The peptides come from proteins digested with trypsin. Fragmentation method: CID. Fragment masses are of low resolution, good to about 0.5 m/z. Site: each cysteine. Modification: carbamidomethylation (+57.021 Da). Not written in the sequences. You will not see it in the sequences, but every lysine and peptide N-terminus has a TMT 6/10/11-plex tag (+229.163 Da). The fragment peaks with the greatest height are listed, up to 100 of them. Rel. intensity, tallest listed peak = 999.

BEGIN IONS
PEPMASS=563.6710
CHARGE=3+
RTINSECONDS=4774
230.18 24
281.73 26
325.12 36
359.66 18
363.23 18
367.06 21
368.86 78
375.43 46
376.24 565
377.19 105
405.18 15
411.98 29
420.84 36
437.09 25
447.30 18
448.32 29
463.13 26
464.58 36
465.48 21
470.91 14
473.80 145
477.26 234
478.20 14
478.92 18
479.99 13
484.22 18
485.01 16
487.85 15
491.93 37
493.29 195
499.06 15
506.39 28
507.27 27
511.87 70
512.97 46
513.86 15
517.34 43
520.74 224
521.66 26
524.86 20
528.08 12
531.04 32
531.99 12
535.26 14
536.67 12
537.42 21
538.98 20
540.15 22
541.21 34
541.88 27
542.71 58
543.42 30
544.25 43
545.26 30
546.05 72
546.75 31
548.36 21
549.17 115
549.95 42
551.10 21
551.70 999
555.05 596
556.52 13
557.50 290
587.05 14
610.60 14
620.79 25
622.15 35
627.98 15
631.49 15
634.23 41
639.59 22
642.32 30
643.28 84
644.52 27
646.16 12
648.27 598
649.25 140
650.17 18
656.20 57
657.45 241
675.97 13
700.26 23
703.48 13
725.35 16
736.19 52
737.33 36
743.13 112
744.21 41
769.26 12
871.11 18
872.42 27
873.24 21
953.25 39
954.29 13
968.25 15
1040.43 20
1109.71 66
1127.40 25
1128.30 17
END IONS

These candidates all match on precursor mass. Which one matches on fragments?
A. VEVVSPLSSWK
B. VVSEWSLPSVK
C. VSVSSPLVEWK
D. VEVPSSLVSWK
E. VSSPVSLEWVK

Answer: A
Matched b and y ions stand at 14 for A, 5 for B, 4 for C, 7 for D and 2 for E.

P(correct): 0.99
Fragment ions: 376.24 = y1, 377.19 = y1 isotope, 473.80 = y6++, 477.26 = b7++, 517.34 = y7++, 520.74 = b8++, 555.05 = b9-H2O++, 648.27 = b10-H2O++, 656.20 = b4, 657.45 = b10++, 736.19 = y4, 743.13 = b5, 744.21 = b5 isotope, 1040.43 = b8, 1127.40 = b9, 1128.30 = b9 isotope